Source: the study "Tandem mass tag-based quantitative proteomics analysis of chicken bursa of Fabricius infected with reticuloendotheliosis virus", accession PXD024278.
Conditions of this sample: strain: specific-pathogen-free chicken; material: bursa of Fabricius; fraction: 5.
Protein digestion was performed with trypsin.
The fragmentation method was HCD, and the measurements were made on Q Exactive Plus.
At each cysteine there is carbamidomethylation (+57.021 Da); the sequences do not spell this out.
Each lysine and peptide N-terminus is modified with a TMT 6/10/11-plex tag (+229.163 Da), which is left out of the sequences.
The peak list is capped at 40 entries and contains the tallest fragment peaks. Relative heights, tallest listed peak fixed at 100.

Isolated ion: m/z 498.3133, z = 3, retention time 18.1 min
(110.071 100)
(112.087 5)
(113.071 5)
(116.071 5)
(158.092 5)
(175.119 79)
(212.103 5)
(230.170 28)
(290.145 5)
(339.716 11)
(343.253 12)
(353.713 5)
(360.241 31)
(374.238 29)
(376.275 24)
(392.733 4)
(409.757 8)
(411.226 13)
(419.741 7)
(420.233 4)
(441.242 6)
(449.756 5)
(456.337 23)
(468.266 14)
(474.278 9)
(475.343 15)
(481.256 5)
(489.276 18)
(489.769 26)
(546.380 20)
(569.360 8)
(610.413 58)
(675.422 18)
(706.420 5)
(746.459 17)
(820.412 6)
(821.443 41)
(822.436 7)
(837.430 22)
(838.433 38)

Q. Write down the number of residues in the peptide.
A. It contains 10 residues.

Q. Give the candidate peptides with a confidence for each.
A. LLPGHAEAVK
How sure: secure

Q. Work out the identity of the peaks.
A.
- 110.071: Imm-H
- 610.413: b4
- 374.238: b5²⁺
- 230.170: intact tag
- 376.275: y1
- 456.337: b2
- 546.380: y3
- 675.422: y4
- 746.459: y5
- 475.343: y2
- 343.253: b1
- 474.278: b7²⁺
- 409.757: b6²⁺

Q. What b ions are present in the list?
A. b1, b2, b4, b5, b6 and b7.

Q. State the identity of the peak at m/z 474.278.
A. m/z 474.278 = b7²⁺; the first 7 residues (LLPGHAE), charge 2+.